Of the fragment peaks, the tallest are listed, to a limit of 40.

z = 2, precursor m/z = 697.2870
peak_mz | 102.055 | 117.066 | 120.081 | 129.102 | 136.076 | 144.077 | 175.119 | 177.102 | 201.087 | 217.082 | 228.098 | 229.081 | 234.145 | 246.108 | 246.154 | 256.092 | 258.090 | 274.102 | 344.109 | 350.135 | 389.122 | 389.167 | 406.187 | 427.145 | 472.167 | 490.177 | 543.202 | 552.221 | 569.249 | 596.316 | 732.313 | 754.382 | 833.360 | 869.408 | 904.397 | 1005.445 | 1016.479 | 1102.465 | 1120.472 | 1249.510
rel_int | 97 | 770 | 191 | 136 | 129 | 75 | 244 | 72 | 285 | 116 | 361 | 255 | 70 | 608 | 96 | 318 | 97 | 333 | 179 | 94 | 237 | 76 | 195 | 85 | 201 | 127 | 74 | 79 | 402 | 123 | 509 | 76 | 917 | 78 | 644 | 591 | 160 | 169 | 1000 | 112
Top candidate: (cam)-SEDTATYYC(cam)AR
Reliability: good, 85%
Lower-ranked matches: anything else, speculative, 15%
Chemical formula: C57H84N16O23S
Theoretical neutral mass: 1392.5616 Da
Mass error: -1.5 ppm
Backbone bonds with an ion: 10 of 10
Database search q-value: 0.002
Order not shown by the fragments: none
Marked peaks: Imm-E at 102.055, a1 at 117.066, Imm-Y at 136.076, y1 at 175.119, internal-DT at 217.082, a2 at 246.108, y2 at 246.154, b2-18 at 256.092, b2 at 274.102, internal-DTAT at 389.167, y3 at 406.187, b4-18 at 472.167, b4 at 490.177, b5-18 at 543.202, y4-17 at 552.221, y4 at 569.249, y5 at 732.313, y6 at 833.360, y7 at 904.397, y8 at 1005.445, y9-18 at 1102.465, y9 at 1120.472, y10 at 1249.510

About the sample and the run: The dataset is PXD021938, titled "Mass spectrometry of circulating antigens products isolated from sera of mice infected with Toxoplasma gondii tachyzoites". Proteolysis: trypsin. The peptides were measured on Q Exactive HF.